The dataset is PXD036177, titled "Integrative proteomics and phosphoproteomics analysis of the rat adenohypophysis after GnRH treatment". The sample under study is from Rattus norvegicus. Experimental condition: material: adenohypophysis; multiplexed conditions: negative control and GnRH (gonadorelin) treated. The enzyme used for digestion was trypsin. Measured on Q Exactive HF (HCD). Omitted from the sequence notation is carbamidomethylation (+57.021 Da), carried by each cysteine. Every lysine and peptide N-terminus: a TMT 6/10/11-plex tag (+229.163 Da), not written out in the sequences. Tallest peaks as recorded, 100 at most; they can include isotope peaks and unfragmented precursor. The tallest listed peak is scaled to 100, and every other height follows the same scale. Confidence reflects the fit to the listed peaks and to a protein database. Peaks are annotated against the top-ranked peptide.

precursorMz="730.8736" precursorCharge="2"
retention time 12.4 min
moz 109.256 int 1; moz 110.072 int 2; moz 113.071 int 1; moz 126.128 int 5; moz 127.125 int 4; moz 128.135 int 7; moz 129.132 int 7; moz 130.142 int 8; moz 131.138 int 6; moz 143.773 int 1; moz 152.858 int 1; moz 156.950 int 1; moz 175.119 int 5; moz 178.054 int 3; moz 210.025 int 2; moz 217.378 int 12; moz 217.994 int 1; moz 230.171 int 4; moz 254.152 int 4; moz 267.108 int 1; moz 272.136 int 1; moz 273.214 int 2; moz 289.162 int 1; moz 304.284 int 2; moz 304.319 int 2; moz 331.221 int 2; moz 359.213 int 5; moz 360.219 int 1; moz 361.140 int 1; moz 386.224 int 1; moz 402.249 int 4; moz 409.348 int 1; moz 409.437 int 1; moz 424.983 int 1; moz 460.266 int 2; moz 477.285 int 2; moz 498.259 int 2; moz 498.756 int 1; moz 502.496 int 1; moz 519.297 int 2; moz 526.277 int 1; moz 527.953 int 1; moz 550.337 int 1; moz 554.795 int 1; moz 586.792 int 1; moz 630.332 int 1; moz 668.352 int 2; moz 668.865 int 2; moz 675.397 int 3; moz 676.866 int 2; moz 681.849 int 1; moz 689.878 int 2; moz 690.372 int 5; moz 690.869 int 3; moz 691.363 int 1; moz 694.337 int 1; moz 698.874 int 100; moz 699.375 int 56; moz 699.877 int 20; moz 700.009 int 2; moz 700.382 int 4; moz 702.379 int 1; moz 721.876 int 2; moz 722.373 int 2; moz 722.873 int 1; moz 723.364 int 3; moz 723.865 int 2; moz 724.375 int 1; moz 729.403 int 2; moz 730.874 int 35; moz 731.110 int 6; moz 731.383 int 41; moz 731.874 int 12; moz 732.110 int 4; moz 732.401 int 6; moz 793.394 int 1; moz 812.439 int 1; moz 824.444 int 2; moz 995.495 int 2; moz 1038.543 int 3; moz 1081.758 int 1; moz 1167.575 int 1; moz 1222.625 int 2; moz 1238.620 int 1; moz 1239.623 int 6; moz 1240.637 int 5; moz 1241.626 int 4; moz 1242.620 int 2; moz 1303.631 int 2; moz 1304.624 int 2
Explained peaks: 175.119 is y1+; 289.162 is y2+; 402.249 is y3+; 668.352 is y5+; 359.213 is b1+; 460.266 is b2+; 694.337 is b4+; 793.394 is b5+; 586.792 is b8++; 272.136 is y2-NH3+; 630.332 is b4-CH4SO+; 729.403 is b5-CH4SO+; 995.495 is b7-CH4SO+; 1222.625 is b9-CH4SO+; 331.221 is a1+; 519.297 is a3+; 698.874 is parent-CH4SO++; 721.876 is parent-H2O++; 730.874 is parent++; 110.072 is imm(H); 230.171 is whole tag; 126.128 is tag reporter; 127.125 is tag reporter; 128.135 is tag reporter; 129.132 is tag reporter; 130.142 is tag reporter; 131.138 is tag reporter; 360.219 is b1+ isotope; 699.375 is parent-CH4SO++ isotope; 699.877 is parent-CH4SO++ 2nd isotope; 700.382 is parent-CH4SO++ 3rd isotope; 722.373 is parent-H2O++ isotope; 722.873 is parent-H2O++ 2nd isotope
Proposed sequence: ETSM[+15.9949]VHELNR
Confidence: 90%
Mods: oxidation on M4 | Elemental formula: C57[13C]4H102N17[15N]O21S | Theoretical neutral mass: 1459.7292 Da | Mass error: +2.3 ppm | Intensity explained: 63% | Backbone bonds with an ion: 7 of 9 | Observed mass: 1459.733 Da | Residues whose order the peaks leave open: S3-M4, H6-E7